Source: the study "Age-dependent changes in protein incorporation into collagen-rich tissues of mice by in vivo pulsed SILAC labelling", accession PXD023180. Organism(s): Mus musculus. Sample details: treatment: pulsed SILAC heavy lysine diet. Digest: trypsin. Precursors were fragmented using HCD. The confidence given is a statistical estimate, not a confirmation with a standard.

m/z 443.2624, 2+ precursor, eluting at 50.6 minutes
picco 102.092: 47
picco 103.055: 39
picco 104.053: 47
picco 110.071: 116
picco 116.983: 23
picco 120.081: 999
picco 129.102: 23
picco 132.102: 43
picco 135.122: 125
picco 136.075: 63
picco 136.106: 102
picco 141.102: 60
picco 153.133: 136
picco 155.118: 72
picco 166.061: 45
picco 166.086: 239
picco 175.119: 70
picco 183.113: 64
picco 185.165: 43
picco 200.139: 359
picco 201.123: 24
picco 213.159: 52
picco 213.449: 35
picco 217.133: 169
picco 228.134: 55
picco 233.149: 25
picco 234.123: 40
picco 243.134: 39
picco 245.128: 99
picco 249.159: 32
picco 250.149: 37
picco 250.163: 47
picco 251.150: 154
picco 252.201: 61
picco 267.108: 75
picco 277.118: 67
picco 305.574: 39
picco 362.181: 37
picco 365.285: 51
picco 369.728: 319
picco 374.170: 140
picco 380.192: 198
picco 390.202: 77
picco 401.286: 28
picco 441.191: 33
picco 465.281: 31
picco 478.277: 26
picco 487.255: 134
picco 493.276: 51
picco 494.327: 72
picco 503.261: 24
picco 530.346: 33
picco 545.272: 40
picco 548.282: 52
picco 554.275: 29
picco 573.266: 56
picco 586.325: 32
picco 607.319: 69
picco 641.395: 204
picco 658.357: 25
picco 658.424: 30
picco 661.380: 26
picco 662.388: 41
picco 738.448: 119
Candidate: FPFELVK[Label:13C(6)] [0.50] or FPFEIVK[Label:13C(6)] [0.50]
These differ only by I and L, which have the same mass.
Observed mass: 884.510 Da
Explained peaks, taking the likeliest candidate: immonium F at 120.081, y(6)++ at 369.728, y(5) at 641.395, a(2) at 217.133, PFE internal at 374.170, y(1) at 153.133, PFEL internal at 487.255, y(1)-H2O at 135.122, y(6) at 738.448, y(1)-NH3 at 136.106, b(2) at 245.128, FEL internal at 390.202, y(4) at 494.327, FE internal at 277.118, y(2) at 252.201, LV internal at 213.159, y(3) at 365.285, LV-CO internal at 185.165, EL internal at 243.134, PFELV internal at 586.325